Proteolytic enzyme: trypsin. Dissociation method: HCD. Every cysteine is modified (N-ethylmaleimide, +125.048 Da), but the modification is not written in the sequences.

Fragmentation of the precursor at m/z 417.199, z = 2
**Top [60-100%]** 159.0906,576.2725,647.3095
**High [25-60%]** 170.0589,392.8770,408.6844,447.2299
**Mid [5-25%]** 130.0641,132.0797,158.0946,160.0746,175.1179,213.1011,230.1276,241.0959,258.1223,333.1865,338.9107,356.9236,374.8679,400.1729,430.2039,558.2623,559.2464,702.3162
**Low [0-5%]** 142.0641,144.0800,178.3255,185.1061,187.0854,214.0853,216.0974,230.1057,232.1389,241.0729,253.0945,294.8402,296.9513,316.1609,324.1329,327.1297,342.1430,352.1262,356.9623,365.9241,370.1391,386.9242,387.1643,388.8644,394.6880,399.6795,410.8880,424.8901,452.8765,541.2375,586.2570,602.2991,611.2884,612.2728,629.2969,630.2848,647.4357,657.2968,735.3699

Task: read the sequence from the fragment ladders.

The precursor is at m/z 417.199, its charge is 2+, and its neutral mass is 832.383 Da.

Starting from water plus a proton (19.018), the y series reads from the C-terminus:
y1 175.1179: +156.1001 = R
y2 232.1389: +57.0210 = G
y3 333.1865: +101.0476 = T
y4 447.2299: +114.0434 = N
y5 576.2725: +129.0426 = E
y6 647.3095: +71.0370 = A
Gap from the last y ion to MH+: 186.08 = W

b fragments, read from the N-terminus, starting with one proton (1.007):
b2 258.1223: +257.1150 = a gap that fits A + W, or E + Q (order open)
b3 387.1643: +129.0420 = E

The peptide that matches is WAENTGR, with a calculated mass of 832.383 Da.

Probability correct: 0.99
Peak labels: y6 at 647.3095, y5 at 576.2725, imm. W at 159.0906, y4 at 447.2299, parent-NH3^2 at 408.6844, a2 at 230.1276, y5-H2O at 558.2623, b2 at 258.1223, y1 at 175.1179, y3 at 333.1865, y5-NH3 at 559.2464, y4-NH3 at 430.2039, y2 at 232.1389, y6-NH3 at 630.2848, y3-NH3 at 316.1609, y6-H2O at 629.2969, int NT at 216.0974, b3 at 387.1643